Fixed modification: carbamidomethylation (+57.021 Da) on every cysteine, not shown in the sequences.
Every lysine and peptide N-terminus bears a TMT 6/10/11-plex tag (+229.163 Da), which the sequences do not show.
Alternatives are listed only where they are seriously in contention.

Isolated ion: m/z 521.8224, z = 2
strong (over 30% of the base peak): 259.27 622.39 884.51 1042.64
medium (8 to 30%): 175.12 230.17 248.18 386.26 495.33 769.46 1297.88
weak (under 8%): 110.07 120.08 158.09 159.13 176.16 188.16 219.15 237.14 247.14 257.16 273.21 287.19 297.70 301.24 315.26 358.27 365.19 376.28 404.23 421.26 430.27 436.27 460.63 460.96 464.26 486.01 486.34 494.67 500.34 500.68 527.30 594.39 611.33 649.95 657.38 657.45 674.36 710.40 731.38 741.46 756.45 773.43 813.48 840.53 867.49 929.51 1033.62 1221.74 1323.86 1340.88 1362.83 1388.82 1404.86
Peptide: GVHVFVR
ID confidence: confident, 98%
Theoretical neutral mass: 1041.6286 Da; Error: +1.5 ppm; Organism: Bacillus subtilis; Neutral mass: 1041.630 Da
Labelled peaks: {"175.12": "y(1)+", "421.26": "y(3)+", "657.38": "y(5)+", "756.45": "y(6)+", "287.19": "b(1)+", "386.26": "b(2)+", "622.39": "b(4)+", "769.46": "b(5)+", "158.09": "y(1)-NH3+", "257.16": "y(2)-NH3+", "404.23": "y(3)-NH3+", "358.27": "a(2)+", "495.33": "a(3)+", "594.39": "a(4)+", "741.46": "a(5)+", "1042.64": "parent+", "110.07": "H immonium", "120.08": "F immonium", "230.17": "cleaved tag"}

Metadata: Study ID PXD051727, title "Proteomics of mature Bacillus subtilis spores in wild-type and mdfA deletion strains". The sample under study is from Bacillus subtilis PY79. Experimental condition: strain: PY79; material: mature spores; extract: high pH reversed-phase peptide fraction; fraction: 7. Digestion enzyme: trypsin. Mass spectrometer: Orbitrap Fusion.